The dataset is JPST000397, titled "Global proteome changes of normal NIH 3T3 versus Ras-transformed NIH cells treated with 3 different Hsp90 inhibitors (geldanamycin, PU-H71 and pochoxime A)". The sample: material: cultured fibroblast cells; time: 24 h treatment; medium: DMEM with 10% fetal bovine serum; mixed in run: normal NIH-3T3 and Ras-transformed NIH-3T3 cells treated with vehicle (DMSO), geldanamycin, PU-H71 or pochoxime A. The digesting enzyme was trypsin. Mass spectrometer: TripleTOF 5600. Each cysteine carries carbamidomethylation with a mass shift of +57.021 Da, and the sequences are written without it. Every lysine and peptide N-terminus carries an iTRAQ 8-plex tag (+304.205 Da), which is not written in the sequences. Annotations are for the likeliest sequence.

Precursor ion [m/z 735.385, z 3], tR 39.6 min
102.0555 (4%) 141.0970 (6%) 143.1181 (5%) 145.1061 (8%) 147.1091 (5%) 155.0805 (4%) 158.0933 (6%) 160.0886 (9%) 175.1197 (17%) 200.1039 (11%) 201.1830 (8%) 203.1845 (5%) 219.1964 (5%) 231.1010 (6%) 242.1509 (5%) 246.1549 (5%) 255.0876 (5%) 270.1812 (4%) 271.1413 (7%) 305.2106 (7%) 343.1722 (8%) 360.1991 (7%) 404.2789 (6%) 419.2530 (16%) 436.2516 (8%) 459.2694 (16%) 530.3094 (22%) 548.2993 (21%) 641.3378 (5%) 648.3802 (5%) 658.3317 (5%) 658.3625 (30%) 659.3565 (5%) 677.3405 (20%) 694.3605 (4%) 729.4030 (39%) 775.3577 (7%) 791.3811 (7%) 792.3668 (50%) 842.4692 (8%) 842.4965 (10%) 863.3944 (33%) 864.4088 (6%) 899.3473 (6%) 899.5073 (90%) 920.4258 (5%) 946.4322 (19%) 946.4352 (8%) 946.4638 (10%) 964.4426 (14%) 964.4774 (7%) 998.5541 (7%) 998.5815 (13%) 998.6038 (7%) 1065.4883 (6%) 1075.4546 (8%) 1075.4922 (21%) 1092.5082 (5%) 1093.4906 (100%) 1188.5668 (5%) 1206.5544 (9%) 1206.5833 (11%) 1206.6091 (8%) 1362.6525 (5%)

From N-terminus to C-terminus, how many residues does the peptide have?
A total of 18 residues.

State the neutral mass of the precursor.
From (m/z − 1.00728) × 3 we get 2203.133 Da.

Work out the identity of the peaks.
175.1197 y1 +R | 246.1549 y2 +A | 360.1991 y3 +N | 459.2694 y4 +V | 530.3094 y5 +A | 658.3625 y6 +Q | 729.4030 y7 +A | 842.4965 y8 +L | 899.5073 y9 +G | 998.5815 y10 +V | 419.2530 b1 +N | 548.2993 b2 +E | 677.3405 b3 +E | 792.3668 b4 +D | 863.3944 b5 +A | 964.4426 b6 +T | 1093.4906 b7 +E | 1206.5833 b8 +L | 1362.6525 b10 +VG | 158.0933 y1-NH3 | 343.1722 y3-NH3 | 641.3378 y6-NH3 | 946.4352 b6-H2O | 1075.4922 b7-H2O | 1188.5668 b8-H2O | 200.1039 internal AQ | 242.1509 internal GLA | 270.1812 internal LVG | 271.1413 internal AQA | 102.0555 Imm-E | 305.2106 intact tag

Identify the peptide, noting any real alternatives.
{"NEEDATELVGLAQAVNAR": "99%"}

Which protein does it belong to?
Ubiquitin-like modifier-activating enzyme 1 (Uba1, Q02053), residues 351 to 368.

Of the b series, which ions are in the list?
b1, b2, b3, b4, b5, b6, b7, b8 and b10.

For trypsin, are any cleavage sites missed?
Missed cleavages: none.